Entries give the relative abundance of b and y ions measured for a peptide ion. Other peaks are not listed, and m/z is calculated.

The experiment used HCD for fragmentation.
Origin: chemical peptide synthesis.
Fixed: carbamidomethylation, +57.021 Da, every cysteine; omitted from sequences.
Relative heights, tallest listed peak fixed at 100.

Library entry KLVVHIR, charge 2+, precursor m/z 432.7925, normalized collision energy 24
175.119 15 y1
242.186 14 b2
288.203 5 y2
312.203 7 y5(2+)
341.255 9 b3
368.745 14 y6(2+)
425.262 19 y3
440.323 3 b4
524.330 41 y4
577.382 1 b5
623.399 100 y5
690.466 5 b6
736.483 73 y6

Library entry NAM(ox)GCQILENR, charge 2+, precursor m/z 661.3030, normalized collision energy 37
175.119 26 y1
186.087 21 b2
289.162 64 y2
333.123 17 b3
390.144 4 b4
418.204 44 y3
531.289 82 y4
550.175 2 b5
568.763 3 y9(2+)
644.373 47 y5
678.233 1 b6
772.431 40 y6
791.317 1 b7
932.462 23 y7
989.483 100 y8
1136.519 5 y9

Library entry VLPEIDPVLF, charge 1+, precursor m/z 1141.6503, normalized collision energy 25
213.160 2 b2
279.170 10 y2
310.213 15 b3
439.255 12 b4
475.292 67 y4
552.339 14 b5
590.318 17 y5
667.366 24 b6
703.403 7 y6
764.419 38 b7
863.487 72 b8
929.498 100 y8
1042.582 3 y9

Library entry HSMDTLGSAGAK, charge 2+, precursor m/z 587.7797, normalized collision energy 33
147.113 43 y1
218.150 19 y2
225.098 89 b2
275.171 37 y3
343.152 4 b6(2+)
346.208 31 y4
356.139 8 b3
371.663 3 b7(2+)
415.179 4 b8(2+)
433.241 20 y5
471.166 15 b4
490.262 45 y6
572.213 11 b5
603.346 16 y7
685.297 9 b6
704.394 31 y8
742.319 12 b7
819.421 32 y9
829.351 10 b8
900.388 2 b9
950.461 63 y10
957.409 13 b10
1028.447 8 b11
1037.493 100 y11

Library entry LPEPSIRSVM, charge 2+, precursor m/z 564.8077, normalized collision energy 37
150.058 4 y1
211.144 10 b2
249.127 1 y2
340.187 4 b3
395.218 16 y7(2+)
492.260 3 y4
508.266 4 y9(2+)
605.344 3 y5
692.376 9 y6
789.429 100 y7
918.471 20 y8
1015.524 10 y9

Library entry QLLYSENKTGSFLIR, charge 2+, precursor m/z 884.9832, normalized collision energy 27
175.119 27 y1
242.150 58 b2
288.203 4 y2
355.234 69 b3
401.287 6 y3
518.297 16 b4
548.355 6 y4
582.822 4 y10(2+)
626.338 19 y11(2+)
635.388 5 y5
692.409 36 y6
707.870 58 y12(2+)
734.372 4 b6
764.412 100 y13(2+)
793.457 64 y7
820.954 27 y14(2+)
921.552 26 y8
976.510 6 b8
1035.595 54 y9
1077.557 12 b9
1164.637 28 y10
1251.669 92 y11
1414.733 79 y12
1527.817 26 y13

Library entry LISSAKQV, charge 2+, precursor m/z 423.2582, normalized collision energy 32
118.086 11 y1
227.175 44 b2
246.145 24 y2
314.207 3 b3
374.240 28 y3
445.277 16 y4
472.277 1 b5
532.309 12 y5
600.372 1 b6
619.341 100 y6
728.430 4 b7
732.425 10 y7

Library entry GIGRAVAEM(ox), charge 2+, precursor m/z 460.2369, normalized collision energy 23
166.053 100 y1
171.113 11 b2
295.096 17 y2
366.133 27 y3
377.714 2 b8(2+)
455.272 4 b5
554.341 52 b6
625.378 46 b7
749.361 35 y7
754.421 91 b8

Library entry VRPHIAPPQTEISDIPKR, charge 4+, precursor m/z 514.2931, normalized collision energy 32
175.119 26 y1
200.637 9 y3(2+)
245.648 17 b4(2+)
256.177 11 b2
257.179 11 y4(2+)
302.190 37 b5(2+)
337.708 51 b6(2+)
358.208 11 y6(2+)
386.235 23 b7(2+)
400.267 57 y3
414.751 9 y7(2+)
428.570 11 y11(3+)
434.761 3 b8(2+)
460.921 100 y12(3+)
479.272 6 y8(2+)
484.600 3 y13(3+)
490.288 89 b4
498.791 20 b9(2+)
513.351 43 y4
514.607 23 b14(3+)
529.796 6 y9(2+)
549.314 14 b10(2+)
593.825 3 y10(2+)
603.373 17 b5
613.836 31 b11(2+)
628.378 17 y5
642.351 40 y11(2+)
670.378 6 b12(2+)
674.410 94 b6
690.878 100 y12(2+)
715.410 51 y6
726.396 9 y13(2+)
828.494 17 y7
957.536 6 y8
1058.584 9 y9
1283.695 3 y11